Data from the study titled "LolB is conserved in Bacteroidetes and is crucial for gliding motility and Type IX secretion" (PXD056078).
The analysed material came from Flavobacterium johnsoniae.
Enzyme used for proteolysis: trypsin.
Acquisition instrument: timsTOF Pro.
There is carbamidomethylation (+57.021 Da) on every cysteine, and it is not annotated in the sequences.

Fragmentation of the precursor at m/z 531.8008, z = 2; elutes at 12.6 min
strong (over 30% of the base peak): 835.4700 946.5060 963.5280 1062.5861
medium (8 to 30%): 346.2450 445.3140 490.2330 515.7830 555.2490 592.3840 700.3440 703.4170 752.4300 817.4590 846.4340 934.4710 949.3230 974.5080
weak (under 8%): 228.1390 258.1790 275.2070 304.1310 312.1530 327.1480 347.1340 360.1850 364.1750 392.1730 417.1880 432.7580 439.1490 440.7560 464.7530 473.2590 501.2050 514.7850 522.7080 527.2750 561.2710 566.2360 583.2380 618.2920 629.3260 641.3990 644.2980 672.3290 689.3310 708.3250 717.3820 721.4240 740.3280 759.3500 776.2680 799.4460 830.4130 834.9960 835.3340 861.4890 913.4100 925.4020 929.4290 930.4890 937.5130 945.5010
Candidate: VQNEFVAKK
Confidence: 99%
PTMs: none | Formula: C48H79N13O14 | Matched intensity: 48% | Bond coverage: 7 of 8 | Protein match: Large ribosomal subunit protein bL19 (rplS, A5FHV5) | Taxon: Flavobacterium johnsoniae | Precursor neutral mass: 1061.587 Da
Peak identities: 258.1790 [y(2)-NH3]; 275.2070 [y(2)]; 346.2450 [y(3)]; 445.3140 [y(4)]; 473.2590 [y(8)-H2O++]; 490.2330 [internal NEFV]; 592.3840 [y(5)]; 618.2920 [b(5)]; 703.4170 [y(6)-H2O]; 721.4240 [y(6)]; 817.4590 [y(7)-H2O]; 835.4700 [y(7)]; 946.5060 [y(8)-NH3]; 963.5280 [y(8)]